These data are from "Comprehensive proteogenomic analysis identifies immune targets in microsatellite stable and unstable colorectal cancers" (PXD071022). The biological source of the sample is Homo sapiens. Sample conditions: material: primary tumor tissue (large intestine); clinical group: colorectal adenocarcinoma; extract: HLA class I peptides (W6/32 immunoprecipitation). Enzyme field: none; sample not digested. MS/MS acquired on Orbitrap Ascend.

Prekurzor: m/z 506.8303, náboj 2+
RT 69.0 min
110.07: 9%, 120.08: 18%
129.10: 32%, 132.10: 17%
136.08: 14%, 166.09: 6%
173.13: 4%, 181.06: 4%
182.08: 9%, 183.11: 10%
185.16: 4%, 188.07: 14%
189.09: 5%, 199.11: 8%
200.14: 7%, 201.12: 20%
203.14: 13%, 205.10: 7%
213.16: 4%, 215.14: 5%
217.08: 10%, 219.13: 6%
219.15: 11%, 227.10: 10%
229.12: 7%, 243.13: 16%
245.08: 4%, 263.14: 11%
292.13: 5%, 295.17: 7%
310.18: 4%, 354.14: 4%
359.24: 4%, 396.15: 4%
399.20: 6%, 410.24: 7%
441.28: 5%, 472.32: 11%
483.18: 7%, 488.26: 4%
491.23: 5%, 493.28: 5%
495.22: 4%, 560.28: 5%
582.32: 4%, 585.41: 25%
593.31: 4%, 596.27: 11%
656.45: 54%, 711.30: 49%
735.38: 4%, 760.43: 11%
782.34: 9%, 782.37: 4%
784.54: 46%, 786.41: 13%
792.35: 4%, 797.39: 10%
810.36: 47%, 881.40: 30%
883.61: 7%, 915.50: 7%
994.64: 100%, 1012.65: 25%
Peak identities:
y1	132.10
y2	203.14
y3	359.24
y4	472.32
y5	585.41
y6	656.45
y7	784.54
y8	883.61
b2	229.12
b8^2	441.28
b4-H2O	410.24
a2	201.12
p	1012.65
Interpretation: EVKALIRAL - almost certain
PTMs: none
Formula: C46H85N13O12
Calculated monoisotopic mass: 1011.6441 Da
Error: +2.0 ppm
Intensity explained: 29%
Bonds covered: 8 of 8
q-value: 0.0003
Residues whose order the peaks leave open: none
Probably mixed in: SEHELDVAL/2 at m/z 506.75, with b2 217.08, b3 354.14, b4 483.18, b5 596.27, b6 711.30, b7 810.36, b8 881.40